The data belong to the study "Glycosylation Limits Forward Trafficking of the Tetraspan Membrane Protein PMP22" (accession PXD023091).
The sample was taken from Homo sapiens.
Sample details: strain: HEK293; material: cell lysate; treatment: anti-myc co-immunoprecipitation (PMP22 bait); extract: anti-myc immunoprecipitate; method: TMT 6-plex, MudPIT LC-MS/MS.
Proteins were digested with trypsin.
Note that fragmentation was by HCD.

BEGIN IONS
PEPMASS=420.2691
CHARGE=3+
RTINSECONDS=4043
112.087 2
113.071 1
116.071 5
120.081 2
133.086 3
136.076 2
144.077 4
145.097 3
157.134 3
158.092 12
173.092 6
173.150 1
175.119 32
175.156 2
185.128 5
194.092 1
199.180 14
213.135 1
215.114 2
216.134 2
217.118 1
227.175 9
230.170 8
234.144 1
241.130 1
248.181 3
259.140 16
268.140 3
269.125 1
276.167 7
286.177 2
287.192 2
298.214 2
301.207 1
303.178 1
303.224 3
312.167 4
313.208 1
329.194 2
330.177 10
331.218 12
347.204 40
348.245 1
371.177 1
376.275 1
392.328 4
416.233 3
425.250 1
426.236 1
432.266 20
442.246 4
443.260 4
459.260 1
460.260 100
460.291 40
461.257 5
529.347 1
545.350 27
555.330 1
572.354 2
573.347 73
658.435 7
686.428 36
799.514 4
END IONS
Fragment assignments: y1 (175.119) | y2 (276.167) | y3 (347.204) | y4 (460.291) | y5^2 (287.192) | b1 (331.218) | b2 (460.260) | b3 (573.347) | b4 (686.428) | b5 (799.514) | y1-NH3 (158.092) | y2-NH3 (259.140) | y3-H2O (329.194) | y3-NH3 (330.177) | y4-NH3 (443.260) | b2-H2O (442.246) | b3-H2O (555.330) | a1 (303.224) | a2 (432.266) | a3 (545.350) | a4 (658.435) | int. AT-CO (145.097) | int. LA-CO (157.134) | int. AT (173.092) | int. LA (185.128) | int. II-CO (199.180) | int. II (227.175) | int. LAT (286.177) | int. ILA (298.214) | immonium R-NH3 (112.087) | tag ion (230.170)
Peptide: [TMT6plex]-TEIIILATR, almost certain, 99%
Molecular formula: C54[13C]4H104N13[15N]O16 | Calculated monoisotopic mass: 1257.7859 Da | Precursor mass error: -0.4 ppm | Explained intensity: 88% | Cleavages seen: 8 of 8 | Protein match: Small ribosomal subunit protein uS3 (RPS3, P23396) | Precursor neutral mass: 1257.785 Da | Stretches of unproven order: none